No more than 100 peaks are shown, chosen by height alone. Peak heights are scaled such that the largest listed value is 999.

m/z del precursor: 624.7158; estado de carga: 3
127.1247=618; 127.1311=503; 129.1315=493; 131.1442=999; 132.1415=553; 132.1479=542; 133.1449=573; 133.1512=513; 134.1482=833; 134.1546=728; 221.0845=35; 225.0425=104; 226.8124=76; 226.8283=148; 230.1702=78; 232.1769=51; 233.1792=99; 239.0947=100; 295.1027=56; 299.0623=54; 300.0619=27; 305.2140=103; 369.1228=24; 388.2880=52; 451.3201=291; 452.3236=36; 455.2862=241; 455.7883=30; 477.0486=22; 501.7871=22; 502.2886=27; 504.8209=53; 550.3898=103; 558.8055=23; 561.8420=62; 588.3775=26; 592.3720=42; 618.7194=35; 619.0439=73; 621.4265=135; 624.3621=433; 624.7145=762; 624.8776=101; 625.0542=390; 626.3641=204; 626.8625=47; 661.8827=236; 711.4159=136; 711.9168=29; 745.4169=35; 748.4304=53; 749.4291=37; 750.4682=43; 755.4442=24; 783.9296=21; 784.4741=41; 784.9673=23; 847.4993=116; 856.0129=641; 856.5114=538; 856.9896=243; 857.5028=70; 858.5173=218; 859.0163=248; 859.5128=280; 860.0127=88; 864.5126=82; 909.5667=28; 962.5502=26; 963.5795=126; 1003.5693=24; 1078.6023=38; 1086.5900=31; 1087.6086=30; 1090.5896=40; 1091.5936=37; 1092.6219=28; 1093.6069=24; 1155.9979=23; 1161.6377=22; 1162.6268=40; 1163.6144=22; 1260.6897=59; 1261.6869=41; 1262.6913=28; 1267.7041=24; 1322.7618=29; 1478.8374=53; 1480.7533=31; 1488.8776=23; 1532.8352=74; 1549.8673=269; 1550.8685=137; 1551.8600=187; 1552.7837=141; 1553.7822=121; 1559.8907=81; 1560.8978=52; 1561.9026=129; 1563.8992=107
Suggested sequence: [+304.2071]-GK[+304.2071]DVNEAVK[+304.2071]
Match probability: 0.99
Elemental formula: C64[13C]21H145N15[15N]6O24; Monoisotopic mass: 1871.1298 Da; Precursor mass error: -2.3 ppm; Backbone bonds with an ion: 7 of 8; Protein match: Large ribosomal subunit protein uL22 (rplV, Q6MJ19); Organism: Bdellovibrio bacteriovorus; Order not fixed by the main ion series: G1-K2
Assignments: reporter = 127.1247 | reporter = 127.1311 | reporter = 129.1315 | reporter = 131.1442 | reporter = 132.1415 | reporter = 132.1479 | reporter = 133.1449 | reporter = 133.1512 | reporter = 134.1482 | reporter = 134.1546 | tag ion = 305.2140 | y1 = 451.3201 | y1 isotope = 452.3236 | b3(2+) = 455.2862 | b3(2+) isotope = 455.7883 | b4(2+) = 504.8209 | y2 = 550.3898 | b5(2+) = 561.8420 | precursor-H2O(3+) = 618.7194 | precursor-NH3(3+) = 619.0439 | y3 = 621.4265 | precursor(3+) = 624.7145 | precursor(3+) isotope = 625.0542 | b6(2+) = 626.3641 | b6(2+) isotope = 626.8625 | b7(2+) = 661.8827 | b8(2+) = 711.4159 | b8(2+) isotope = 711.9168 | y4 = 750.4682 | y5 = 864.5126 | b3 = 909.5667 | y6 = 963.5795 | y7 = 1078.6023 | b7 = 1322.7618

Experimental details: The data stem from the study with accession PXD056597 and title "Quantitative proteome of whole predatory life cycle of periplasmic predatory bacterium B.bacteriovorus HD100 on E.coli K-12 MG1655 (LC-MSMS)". Source species: Bdellovibrio bacteriovorus HD100. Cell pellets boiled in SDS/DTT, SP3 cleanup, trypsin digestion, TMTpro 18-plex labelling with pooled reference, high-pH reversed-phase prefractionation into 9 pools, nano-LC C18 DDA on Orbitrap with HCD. Sample details: strain: HD100 and K-12 MG1655; material: cell pellet; genotype: wild type; medium: Ca/HEPES buffer. The enzyme used for digestion was trypsin. Recorded on Orbitrap Fusion Lumos.